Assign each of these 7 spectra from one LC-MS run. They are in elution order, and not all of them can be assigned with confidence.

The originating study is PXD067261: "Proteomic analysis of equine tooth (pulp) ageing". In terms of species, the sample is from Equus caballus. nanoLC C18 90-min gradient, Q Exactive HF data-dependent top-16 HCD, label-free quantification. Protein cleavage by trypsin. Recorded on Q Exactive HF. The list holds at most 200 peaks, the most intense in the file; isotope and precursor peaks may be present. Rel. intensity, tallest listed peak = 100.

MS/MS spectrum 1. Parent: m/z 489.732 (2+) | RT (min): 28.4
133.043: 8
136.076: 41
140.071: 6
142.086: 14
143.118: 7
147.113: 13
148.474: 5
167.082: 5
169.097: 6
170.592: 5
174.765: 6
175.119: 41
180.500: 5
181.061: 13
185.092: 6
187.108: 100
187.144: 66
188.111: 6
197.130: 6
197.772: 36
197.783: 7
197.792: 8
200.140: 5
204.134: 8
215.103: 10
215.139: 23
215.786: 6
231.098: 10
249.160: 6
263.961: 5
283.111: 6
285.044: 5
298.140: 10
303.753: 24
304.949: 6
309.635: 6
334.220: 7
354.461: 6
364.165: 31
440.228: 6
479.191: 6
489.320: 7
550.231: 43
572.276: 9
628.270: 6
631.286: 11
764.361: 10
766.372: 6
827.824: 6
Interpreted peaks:
y1 +K 147.113
y2 +G 204.134
y3 +C(+57.02) 364.165
y4 +D 479.191
y5 +A 550.231
y7 +TI 764.361
b2 +DV 215.103
y4-H2O++ 231.098
b3-H2O 298.140
a2 187.108
immonium C(cam) 133.043
a2 iso1 188.111
Best hit: DVTIADC(+57.02)GK 99%
Modified residues: carbamidomethylation on C7
Elemental formula: C39H67N11O16S
Bond coverage: 6 of 8
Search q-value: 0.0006
Order taken from the database: D1-V2, T3-I4

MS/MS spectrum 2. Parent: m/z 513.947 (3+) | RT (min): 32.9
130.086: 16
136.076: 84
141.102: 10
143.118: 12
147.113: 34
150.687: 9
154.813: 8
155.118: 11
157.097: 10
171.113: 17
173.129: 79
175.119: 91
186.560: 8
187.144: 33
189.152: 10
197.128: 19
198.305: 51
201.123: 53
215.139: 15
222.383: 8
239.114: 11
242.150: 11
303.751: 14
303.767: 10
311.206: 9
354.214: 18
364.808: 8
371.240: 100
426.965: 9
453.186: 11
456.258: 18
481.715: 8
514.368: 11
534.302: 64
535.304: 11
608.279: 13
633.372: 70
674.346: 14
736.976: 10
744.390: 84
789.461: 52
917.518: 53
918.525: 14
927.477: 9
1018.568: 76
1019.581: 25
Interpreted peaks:
y1 +R 175.119
y3 +PV 371.240
y4 +Y 534.302
y5 +V 633.372
y7 +GV 789.461
y8 +Q 917.518
y9 +T 1018.568
b2 +LS 201.123
y3-NH3 354.214
a2 173.129
internal-GV 157.097
internal-PV 197.128
internal-HT 239.114
internal-PSHTQG 608.279
immonium Y 136.076
y4 iso1 535.304
y8 iso1 918.525
y9 iso1 1019.581
Best hit: LSPSHTQGVVYPVR 99%
Modified residues: none
Elemental formula: C69H110N20O20
Bond coverage: 8 of 13
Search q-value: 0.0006
Order taken from the database: L1-S2, P3-H5, G8-V9, P12-V13

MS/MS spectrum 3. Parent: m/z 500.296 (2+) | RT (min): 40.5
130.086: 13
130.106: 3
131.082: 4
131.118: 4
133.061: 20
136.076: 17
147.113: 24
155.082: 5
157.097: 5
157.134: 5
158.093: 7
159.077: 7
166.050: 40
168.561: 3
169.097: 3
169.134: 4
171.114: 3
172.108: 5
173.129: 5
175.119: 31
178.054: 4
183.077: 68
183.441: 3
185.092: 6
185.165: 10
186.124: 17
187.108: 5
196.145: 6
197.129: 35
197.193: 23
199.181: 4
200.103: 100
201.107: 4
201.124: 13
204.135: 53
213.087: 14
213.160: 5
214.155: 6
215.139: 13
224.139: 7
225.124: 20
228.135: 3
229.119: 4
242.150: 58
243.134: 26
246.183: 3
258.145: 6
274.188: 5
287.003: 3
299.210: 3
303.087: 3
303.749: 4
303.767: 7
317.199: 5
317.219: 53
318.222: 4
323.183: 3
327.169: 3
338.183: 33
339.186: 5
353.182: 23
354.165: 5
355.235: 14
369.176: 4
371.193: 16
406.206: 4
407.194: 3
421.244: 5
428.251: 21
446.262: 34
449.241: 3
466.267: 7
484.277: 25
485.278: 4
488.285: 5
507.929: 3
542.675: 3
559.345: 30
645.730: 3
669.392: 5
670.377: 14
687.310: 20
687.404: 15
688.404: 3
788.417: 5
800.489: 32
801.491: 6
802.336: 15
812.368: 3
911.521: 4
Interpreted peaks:
y1 +K 147.113
y2 +G 204.135
y3 +I 317.219
y4 +E 446.262
y5 +I 559.345
y6 +Q 687.404
y7 +L 800.489
b2 +AQ 200.103
y1-NH3 130.086
y2-H2O 186.124
y2-NH3 187.108
y3-H2O 299.210
y4-H2O 428.251
y6-H2O 669.392
y6-NH3 670.377
y8-NH3 911.521
b2-NH3 183.077
a2 172.108
internal-IG 171.114
internal-QL-CO 214.155
internal-IE-CO 215.139
internal-IE-H2O 225.124
internal-QL 242.150
internal-IE 243.134
internal-QIE-H2O 353.182
internal-LQI 355.235
internal-QIE 371.193
internal-LQIE 484.277
b2 iso1 201.107
y3 iso1 318.222
internal-LQIE iso1 485.278
y6 iso1 688.404
y7 iso1 801.491
Best hit: AQLQIEIGK 99%
Modified residues: none
Elemental formula: C44H78N12O14
Bond coverage: 7 of 8
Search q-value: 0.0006
Order taken from the database: A1-Q2

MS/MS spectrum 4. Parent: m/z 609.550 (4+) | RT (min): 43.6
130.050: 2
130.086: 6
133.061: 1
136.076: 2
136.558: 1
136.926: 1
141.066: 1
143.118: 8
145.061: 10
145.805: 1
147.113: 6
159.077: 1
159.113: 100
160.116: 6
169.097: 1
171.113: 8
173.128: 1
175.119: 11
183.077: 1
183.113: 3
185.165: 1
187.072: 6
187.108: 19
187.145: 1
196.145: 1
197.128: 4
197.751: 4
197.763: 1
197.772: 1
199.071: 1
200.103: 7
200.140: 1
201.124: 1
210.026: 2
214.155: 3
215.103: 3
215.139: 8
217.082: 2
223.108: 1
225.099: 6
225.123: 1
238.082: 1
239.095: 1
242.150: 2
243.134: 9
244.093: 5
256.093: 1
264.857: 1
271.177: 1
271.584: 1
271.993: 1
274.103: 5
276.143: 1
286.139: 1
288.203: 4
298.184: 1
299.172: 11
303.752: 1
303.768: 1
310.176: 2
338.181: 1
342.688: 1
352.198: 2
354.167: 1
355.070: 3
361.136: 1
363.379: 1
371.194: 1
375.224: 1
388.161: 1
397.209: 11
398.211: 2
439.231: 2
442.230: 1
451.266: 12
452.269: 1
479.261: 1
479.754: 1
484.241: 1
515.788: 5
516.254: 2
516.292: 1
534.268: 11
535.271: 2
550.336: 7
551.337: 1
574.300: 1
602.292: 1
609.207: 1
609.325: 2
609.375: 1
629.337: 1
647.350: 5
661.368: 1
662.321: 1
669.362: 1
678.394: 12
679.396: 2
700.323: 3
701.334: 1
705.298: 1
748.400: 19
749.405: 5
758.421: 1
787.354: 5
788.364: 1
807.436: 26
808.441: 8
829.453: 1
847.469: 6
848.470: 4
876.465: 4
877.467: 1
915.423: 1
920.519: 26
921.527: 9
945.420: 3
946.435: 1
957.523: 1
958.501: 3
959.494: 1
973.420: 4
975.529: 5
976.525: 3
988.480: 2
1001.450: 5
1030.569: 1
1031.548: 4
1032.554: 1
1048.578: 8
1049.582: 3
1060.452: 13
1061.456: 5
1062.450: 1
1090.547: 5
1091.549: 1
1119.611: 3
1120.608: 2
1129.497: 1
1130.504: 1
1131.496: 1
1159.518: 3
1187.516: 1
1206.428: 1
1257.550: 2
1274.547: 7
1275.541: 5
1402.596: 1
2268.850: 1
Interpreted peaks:
y1 +K 147.113
y2 +Y 310.176
y3 +S 397.209
y4 +H 534.268
y5 +L 647.350
y6 +T 748.400
y7 +V 847.469
y8 +Q 975.529
y9 +D 1090.547
y17++ 988.480
b2 +SV 187.108
y1-NH3 130.086
y4-H2O 516.254
y5-H2O 629.337
y7-H2O 829.453
y8-H2O 957.523
y8-NH3 958.501
y8-H2O++ 479.261
y8-NH3++ 479.754
b2-H2O 169.097
a2 159.113
internal-SGE-H2O 256.093
internal-SGE 274.103
internal-LHS 338.181
internal-TLH 352.198
internal-SGES 361.136
internal-HSY 388.161
internal-TLHS 439.231
internal-VDQV 442.230
internal-VTLH 451.266
immonium Y 136.076
a2 iso1 160.116
y3 iso1 398.211
internal-VTLH iso1 452.269
y4 iso1 535.271
y6 iso1 749.405
y7 iso1 848.470
y8 iso1 976.525
y9 iso1 1091.549
Best hit: SVSGESGERLEDVDQVTLHSYK 99%
Modified residues: none
Elemental formula: C102H163N29O40
Bond coverage: 11 of 21
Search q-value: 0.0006
Order taken from the database: S1-V2, S3-E5, S6-V13

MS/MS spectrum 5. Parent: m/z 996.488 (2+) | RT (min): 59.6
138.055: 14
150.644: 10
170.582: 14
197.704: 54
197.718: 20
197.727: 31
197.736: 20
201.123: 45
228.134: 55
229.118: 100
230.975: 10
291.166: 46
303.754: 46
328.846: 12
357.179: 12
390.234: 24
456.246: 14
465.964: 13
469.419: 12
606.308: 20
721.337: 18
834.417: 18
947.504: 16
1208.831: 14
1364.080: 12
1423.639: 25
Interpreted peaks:
y3 +GSK 291.166
y4 +V 390.234
y6 +TD 606.308
y7 +D 721.337
y8 +L 834.417
y9 +L 947.504
y13 1423.639
b2 +VE 229.118
b4 +LN 456.246
a2 201.123
internal-LN 228.134
internal-ELN 357.179
Best hit: VELNISC(+57.02)DNLLDTDVGSK 99%
Modified residues: carbamidomethylation on C7
Elemental formula: C82H138N22O33S
Bond coverage: 9 of 17
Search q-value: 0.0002
Order taken from the database: V1-E2, L3-N4, S6-N9, T13-D14, G16-K18

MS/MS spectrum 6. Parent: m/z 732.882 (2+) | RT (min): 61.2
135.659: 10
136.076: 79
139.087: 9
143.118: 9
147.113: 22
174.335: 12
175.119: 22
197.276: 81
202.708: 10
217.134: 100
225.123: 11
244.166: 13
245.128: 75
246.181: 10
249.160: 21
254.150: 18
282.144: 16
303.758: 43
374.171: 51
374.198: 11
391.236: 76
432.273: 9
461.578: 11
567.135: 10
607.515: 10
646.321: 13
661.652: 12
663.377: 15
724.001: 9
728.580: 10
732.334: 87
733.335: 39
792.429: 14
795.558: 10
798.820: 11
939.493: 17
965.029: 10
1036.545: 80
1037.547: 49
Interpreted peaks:
y1 +K 147.113
y3 +PF 391.236
y6 +SGK 663.377
y7 +E 792.429
y8 +F 939.493
y9 +P 1036.545
b3 +(-17.03)-QAV 282.144
a3 254.150
internal-PFE 374.171
internal-PFESGK 646.321
y9 iso1 1037.547
Best hit: (-17.03)-QAVFPFESGKPFK 99%
Modified residues: cyclisation to pyroglutamate on the N-terminus
Elemental formula: C72H101N15O18
Bond coverage: 7 of 12
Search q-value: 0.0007
Order taken from the database: Q1-V3, S8-K10, P11-F12

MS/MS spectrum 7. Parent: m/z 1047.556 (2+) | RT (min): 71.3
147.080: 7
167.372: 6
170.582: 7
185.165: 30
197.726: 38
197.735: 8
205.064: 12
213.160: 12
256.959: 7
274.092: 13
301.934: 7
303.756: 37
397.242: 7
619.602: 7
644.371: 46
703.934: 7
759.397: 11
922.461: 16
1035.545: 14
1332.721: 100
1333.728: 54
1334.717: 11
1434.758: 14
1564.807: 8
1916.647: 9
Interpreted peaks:
y5 644.371
y6 +D 759.397
y7 +Y 922.461
y8 +L 1035.545
y11 +PTV 1332.721
y13 +MT 1564.807
b2 +VI 213.160
a2 185.165
internal-GM(+15.99) 205.064
y11 iso1 1333.728
Best hit: VILGM(+15.99)MTPTVLYDVQELR 80% / VILGMM(+15.99)TPTVLYDVQELR 10%
The site of the modification is ambiguous.